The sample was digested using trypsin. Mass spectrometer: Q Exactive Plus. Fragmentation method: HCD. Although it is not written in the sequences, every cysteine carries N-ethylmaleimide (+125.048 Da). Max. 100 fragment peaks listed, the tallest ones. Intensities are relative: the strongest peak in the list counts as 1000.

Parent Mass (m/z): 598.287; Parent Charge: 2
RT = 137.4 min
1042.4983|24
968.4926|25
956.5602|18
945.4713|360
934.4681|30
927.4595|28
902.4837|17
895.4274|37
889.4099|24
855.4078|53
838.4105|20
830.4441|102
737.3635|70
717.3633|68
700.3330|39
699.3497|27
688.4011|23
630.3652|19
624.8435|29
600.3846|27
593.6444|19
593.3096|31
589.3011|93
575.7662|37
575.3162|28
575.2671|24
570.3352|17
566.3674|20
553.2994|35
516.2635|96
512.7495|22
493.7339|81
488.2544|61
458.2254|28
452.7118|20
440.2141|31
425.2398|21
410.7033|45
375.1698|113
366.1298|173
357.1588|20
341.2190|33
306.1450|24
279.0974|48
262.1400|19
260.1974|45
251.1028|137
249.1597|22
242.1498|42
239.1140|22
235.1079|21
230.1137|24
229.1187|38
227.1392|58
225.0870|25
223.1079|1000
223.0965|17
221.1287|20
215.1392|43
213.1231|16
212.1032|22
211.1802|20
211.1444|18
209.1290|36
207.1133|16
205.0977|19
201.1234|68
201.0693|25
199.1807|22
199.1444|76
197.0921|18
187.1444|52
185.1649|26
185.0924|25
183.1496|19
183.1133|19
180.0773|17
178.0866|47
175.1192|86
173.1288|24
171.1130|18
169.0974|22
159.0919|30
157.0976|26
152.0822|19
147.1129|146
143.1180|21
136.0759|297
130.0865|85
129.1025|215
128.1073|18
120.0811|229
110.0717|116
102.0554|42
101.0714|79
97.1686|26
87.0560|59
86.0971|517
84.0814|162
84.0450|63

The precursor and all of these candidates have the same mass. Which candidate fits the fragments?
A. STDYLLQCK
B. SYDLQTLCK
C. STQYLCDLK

Best fit: B
b and y ions matched: 2 for A, 9 for B and 3 for C.

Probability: 99%
Fragment ions: a2 = 223.1079, imm(L/I) = 86.0971, y7 = 945.4713, imm(Y) = 136.0759, y1-H2O = 129.1025, b3 = 366.1298, imm(K-NH3) = 84.0814, y1 = 147.1129, b2 = 251.1028, y2 = 375.1698, y6 = 830.4441, y4 = 589.3011, y1-NH3 = 130.0865, imm(Q) = 101.0714, int DL-CO = 201.1234, y5 = 717.3633, imm(Q-NH3) = 84.0450, y3 = 488.2544, int TL-CO = 187.1444, int YD = 279.0974, int TL = 215.1392, int LQ = 242.1498, y5-NH3 = 700.3330, int DL = 229.1187, int DLQT = 458.2254, y7-H2O = 927.4595, y5-H2O = 699.3497, int QT = 230.1137, int QT-H2O = 212.1032, y2-H2O = 357.1588